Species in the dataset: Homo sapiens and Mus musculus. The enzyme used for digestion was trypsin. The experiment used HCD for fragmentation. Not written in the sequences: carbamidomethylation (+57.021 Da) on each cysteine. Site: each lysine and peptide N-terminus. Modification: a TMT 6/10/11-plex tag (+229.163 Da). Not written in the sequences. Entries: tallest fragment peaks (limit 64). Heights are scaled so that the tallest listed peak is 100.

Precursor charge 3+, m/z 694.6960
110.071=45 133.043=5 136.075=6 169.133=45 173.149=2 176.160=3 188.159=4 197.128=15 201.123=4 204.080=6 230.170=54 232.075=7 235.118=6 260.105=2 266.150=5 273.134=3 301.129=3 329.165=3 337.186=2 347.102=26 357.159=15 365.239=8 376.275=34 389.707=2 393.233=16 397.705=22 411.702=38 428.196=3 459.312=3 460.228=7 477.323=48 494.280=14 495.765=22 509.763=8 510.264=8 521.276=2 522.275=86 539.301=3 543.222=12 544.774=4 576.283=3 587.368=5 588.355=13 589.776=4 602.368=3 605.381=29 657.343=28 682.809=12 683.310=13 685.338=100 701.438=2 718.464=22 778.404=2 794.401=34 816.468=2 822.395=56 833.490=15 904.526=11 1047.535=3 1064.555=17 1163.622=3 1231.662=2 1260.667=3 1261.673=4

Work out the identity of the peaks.
b3 at 685.338, b2 at 522.275, b4 at 822.395, intact tag at 230.170, y2 at 477.323, immonium H at 110.071, internal-PV-CO at 169.133, b4++ at 411.702, a4 at 794.401, y1 at 376.275, y3 at 605.381, a3 at 657.343, internal-CAD at 347.102, y4 at 718.464, y7 at 1064.555, b1 at 393.233, y5 at 833.490, internal-PV at 197.128, internal-PVC at 357.159, a2 at 494.280, y3-NH3 at 588.355, b9++ iso1 at 683.310, internal-PVCAD at 543.222, b9++ at 682.809, y6 at 904.526, b6++ iso1 at 510.264, b6++ at 509.763, a1 at 365.239, b5++ at 460.228, internal-CA at 232.075, internal-CA-CO at 204.080, internal-HP at 235.118, immonium Y at 136.075, y3-H2O at 587.368, immonium C(cam) at 133.043, b7++ at 589.776, y9 iso1 at 1261.673, internal-PVCA at 428.196, y8 at 1163.622, internal-YH at 301.129, y7-NH3 at 1047.535, y9 at 1260.667, y2-H2O at 459.312, internal-YH-CO at 273.134, y5-NH3 at 816.468, internal-VC at 260.105, y4-NH3 at 701.438

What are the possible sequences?
YEYHPVCADLQTK
Assignment confidence: 0.99
Close rivals: none found

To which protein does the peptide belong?
MICOS complex subunit Mic19 (Chchd3, Q9CRB9, Mus musculus), residues 177 to 189.